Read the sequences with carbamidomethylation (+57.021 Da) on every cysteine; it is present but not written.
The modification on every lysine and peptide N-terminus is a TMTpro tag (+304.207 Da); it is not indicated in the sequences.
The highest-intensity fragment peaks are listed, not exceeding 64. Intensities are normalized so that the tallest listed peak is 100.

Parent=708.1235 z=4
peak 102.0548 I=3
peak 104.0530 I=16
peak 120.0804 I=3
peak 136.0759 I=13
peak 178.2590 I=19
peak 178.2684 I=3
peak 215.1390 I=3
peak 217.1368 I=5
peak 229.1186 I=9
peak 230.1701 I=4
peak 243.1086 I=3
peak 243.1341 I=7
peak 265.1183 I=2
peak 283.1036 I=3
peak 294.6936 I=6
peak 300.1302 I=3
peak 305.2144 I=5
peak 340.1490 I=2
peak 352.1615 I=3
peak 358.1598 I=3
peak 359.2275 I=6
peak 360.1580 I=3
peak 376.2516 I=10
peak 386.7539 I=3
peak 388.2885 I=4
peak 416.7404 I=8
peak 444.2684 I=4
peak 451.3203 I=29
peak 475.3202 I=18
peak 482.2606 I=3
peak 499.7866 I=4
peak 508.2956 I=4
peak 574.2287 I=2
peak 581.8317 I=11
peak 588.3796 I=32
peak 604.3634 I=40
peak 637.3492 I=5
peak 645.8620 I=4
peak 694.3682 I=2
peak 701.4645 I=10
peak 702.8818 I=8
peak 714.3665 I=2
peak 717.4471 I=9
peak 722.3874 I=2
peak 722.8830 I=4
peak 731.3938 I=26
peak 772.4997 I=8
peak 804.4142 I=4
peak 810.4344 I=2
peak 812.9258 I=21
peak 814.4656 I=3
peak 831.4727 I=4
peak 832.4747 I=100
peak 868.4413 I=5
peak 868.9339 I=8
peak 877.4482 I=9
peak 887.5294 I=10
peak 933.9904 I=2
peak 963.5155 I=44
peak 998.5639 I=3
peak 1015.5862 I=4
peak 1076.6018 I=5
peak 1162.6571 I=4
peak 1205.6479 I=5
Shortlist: {"AVELDMLEYGNQFQDALHK": "very high, 99%"}
Monoisotopic mass: 2828.4664 Da
Precursor error: -0.5 ppm
Explained intensity: 89%
Backbone bonds with an ion: 18 of 18
Protein match: Glutaredoxin-2, mitochondrial (Glrx2, Q923X4)
Organism: Mus musculus
Neutral mass: 2828.465 Da
Fragment assignments:
| m/z | ion |
|---|---|
| 102.05 | imm. E |
| 104.05 | imm. M |
| 120.08 | imm. F |
| 136.08 | imm. Y |
| 215.14 | internal-EL-CO |
| 229.12 | internal-VE |
| 243.11 | internal-NQ |
| 243.13 | internal-EL |
| 294.69 | y2²⁺ |
| 300.13 | internal-GNQ |
| 305.21 | whole tag |
| 340.15 | internal-ELD-H2O |
| 358.16 | internal-ELD |
| 360.16 | internal-LDM |
| 376.25 | b1 |
| 386.75 | y4²⁺ |
| 444.27 | y5²⁺ |
| 451.32 | y1 |
| 475.32 | b2 |
| 499.79 | y6-NH3²⁺ |
| 508.30 | y6²⁺ |
| 581.83 | y7²⁺ |
| 588.38 | y2 |
| 604.36 | b3 |
| 637.35 | y8-NH3²⁺ |
| 645.86 | y8²⁺ |
| 694.37 | y9-NH3²⁺ |
| 701.46 | y3 |
| 702.88 | y9²⁺ |
| 717.45 | b4 |
| 722.39 | y10-H2O²⁺ |
| 722.88 | y10-NH3²⁺ |
| 731.39 | y10²⁺ |
| 772.50 | y4 |
| 804.41 | y11-NH3²⁺ |
| 812.93 | y11²⁺ |
| 814.47 | b5-H2O |
| 832.47 | b5 |
| 868.44 | y12-H2O²⁺ |
| 868.93 | y12-NH3²⁺ |
| 877.45 | y12²⁺ |
| 887.53 | y5 |
| 933.99 | y13²⁺ |
| 963.52 | b6 |
| 998.56 | y6-NH3 |
| 1015.59 | y6 |
| 1076.60 | b7 |
| 1162.66 | y7 |
| 1205.65 | b8 |

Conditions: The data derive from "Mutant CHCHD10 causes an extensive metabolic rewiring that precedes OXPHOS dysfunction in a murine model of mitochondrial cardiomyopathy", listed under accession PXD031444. The sample material stems from Mus musculus. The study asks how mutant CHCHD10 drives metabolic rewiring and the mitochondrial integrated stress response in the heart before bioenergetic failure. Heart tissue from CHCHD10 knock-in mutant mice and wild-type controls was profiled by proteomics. Sample details: material: heart. The digest was prepared with trypsin. Mass spectrometer: Orbitrap Fusion Lumos. Fragmentation method: HCD.